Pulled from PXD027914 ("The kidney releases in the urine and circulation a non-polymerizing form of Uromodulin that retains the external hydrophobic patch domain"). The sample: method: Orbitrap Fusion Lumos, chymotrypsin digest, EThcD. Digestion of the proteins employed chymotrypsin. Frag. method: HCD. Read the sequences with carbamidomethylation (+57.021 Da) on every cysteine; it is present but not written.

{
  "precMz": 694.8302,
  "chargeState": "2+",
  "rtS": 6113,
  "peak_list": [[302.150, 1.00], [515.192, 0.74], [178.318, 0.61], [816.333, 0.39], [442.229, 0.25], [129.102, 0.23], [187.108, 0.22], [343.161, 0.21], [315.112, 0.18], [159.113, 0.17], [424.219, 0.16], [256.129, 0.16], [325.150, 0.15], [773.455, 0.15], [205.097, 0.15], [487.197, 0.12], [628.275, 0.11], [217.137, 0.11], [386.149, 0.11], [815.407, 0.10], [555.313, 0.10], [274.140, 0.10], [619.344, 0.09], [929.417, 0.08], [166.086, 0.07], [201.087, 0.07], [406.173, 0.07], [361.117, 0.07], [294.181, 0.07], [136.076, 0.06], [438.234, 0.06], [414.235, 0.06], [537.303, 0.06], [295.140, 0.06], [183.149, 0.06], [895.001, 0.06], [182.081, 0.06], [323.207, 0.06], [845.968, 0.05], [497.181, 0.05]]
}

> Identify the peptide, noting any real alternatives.
  SVSSVLPGCAEPW (very strong, 99%)

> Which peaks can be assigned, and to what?
205.097 y1, 302.150 y2, 816.333 y7, 929.417 y8, 187.108 b2, 274.140 b3, 256.129 b3-18, 343.161 b4-18, 442.229 b5-18, 555.313 b6-18, 159.113 a2, 201.087 int AE, 315.112 int PGC, 361.117 int CAE, 386.149 int PGCA, 515.192 int PGCAE

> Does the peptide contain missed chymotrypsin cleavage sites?
Zero.

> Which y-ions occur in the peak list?
y1, y2, y7 and y8.

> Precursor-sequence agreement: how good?
The theoretical m/z is 694.8294, which gives an error of +1.2 ppm.